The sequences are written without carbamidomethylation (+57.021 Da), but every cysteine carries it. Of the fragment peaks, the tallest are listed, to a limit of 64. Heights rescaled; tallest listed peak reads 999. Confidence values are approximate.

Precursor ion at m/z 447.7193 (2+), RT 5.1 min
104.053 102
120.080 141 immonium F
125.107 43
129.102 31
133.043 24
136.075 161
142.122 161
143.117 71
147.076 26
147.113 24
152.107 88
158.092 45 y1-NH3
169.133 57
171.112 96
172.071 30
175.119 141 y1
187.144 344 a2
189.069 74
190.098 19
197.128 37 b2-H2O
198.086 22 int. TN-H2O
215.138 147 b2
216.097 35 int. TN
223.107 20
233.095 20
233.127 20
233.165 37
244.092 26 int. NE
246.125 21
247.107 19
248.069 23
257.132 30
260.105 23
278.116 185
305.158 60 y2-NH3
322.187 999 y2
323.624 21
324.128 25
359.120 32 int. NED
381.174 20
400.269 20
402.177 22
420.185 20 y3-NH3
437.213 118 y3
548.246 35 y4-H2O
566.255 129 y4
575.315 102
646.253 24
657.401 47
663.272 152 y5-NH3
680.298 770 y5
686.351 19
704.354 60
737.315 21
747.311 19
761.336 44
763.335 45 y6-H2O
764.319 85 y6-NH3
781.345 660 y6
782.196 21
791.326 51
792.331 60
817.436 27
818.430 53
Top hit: LTNEDFR
How sure: firm
Other contenders: none
Modifications: none | Chemical formula: C38H59N11O14 | Matched intensity: 66% | Backbone bonds with an ion: 6 of 6 | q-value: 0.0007

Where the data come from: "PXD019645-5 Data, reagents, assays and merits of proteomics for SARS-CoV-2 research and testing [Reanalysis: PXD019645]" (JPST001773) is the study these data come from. The enzyme used for digestion was trypsin. Mass spectrometer: Orbitrap Fusion Lumos.